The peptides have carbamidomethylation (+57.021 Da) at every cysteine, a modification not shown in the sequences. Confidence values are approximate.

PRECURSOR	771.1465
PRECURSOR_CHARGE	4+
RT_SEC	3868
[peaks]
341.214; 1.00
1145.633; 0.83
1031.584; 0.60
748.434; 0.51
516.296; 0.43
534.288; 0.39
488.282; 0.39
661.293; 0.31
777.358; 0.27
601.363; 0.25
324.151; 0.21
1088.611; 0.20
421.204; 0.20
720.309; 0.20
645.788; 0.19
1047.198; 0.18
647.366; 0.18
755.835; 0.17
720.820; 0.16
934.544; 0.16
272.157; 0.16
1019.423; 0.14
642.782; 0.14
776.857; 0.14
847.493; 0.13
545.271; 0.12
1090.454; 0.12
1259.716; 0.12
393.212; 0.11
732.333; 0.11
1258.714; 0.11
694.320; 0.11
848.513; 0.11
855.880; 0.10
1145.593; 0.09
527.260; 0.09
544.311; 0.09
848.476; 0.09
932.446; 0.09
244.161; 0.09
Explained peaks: y(2) (244.161); b(3) (272.157); int. PPE (324.151); y(3) (341.214); int. PPPE (421.204); y(4) (488.282); y(9)(2+) (516.296); int. PPPEL (534.288); int. PSVFI (544.311); y(5) (601.363); b(12)(2+) (645.788); int. PSTCSK (661.293); b(13)(2+) (694.320); y(6) (748.434); y(7) (847.493); b(16)(2+) (855.880); b(9) (932.446); y(8) (934.544); y(9) (1031.584); y(10) (1088.611); y(11) (1145.633); y(12) (1258.714); y(12) M+1 (1259.716)
Peptide: TVAPSTCSKPTCPPPELLGGPSVFIFPPK - 0.99
Modifications: only the fixed ones
Formula: C141H221N33O40S2
Theoretical neutral mass: 3080.5715 Da
Share of listed intensity explained: 73%
Bonds covered: 16 of 28
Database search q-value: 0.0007
Precursor neutral mass: 3080.557 Da
Order taken from the database: T1-A3, P4-K9, P10-C12, P14-E16, P28-K29

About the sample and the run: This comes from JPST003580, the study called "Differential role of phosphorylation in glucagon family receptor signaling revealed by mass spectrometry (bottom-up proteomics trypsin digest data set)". Sample origin: Homo sapiens. Protein cleavage by trypsin.